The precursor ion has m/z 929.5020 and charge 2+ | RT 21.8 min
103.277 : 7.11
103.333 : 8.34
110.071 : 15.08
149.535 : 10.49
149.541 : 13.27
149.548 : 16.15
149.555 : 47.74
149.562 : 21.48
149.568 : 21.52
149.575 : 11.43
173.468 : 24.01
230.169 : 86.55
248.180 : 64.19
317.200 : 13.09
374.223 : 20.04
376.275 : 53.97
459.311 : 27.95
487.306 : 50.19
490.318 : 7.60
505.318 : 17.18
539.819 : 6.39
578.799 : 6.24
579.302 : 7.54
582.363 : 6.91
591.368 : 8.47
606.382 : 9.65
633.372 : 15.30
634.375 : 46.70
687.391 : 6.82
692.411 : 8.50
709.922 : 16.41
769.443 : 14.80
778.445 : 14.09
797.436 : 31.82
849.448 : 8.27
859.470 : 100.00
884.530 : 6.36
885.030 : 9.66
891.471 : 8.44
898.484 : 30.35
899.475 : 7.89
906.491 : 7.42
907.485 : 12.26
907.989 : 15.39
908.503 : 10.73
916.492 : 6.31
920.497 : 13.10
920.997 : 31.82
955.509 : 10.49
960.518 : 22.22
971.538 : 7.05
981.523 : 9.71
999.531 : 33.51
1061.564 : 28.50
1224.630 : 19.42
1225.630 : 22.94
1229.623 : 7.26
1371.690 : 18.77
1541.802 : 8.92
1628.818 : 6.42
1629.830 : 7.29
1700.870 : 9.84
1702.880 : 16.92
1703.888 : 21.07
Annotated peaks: y5 (859.470), intact tag (230.169), y1 (376.275), b3 (487.306), b4 (634.375), b7 (999.531), b5 (797.436), b6 (898.484), y7 (1061.564), a3 (459.311), b9 (1225.630), y6 (960.518), b2 (374.223), y8 (1224.630), y9 (1371.690), y2 (505.318), y3 (633.372), a5 (769.443), precursor-H2O^2 (920.497), b1 (317.200), b7-H2O (981.523), a4 (606.382), y11 (1541.802), a7 (971.538)
Likeliest peptide: (tmt)-SGIFYTTPEQEK(tmt), confident, 99%
Formula: C79[13C]8H134N16[15N]2O26 | Monoisotopic mass: 1856.9926 Da | Precursor mass error: -1.7 ppm | Matched intensity: 56% | Cleavages seen: 10 of 11 | Species: Chaetomium thermophilum | Observed mass: 1856.989 Da | Stretches of unproven order: P8-E9

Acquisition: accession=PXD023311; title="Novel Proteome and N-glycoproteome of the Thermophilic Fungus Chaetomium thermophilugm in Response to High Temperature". Organism: Thermochaetoides thermophila. Sample details: strain: CGMCC 3.17990; material: mycelium; medium: CCM medium; time: 3 days growth; temperature: 30, 50 and 55 °C mixed in one TMT set; fraction: 17. The protein sample was treated with trypsin for digestion. The fragmentation method was HCD, and the measurements were made on Q Exactive Plus.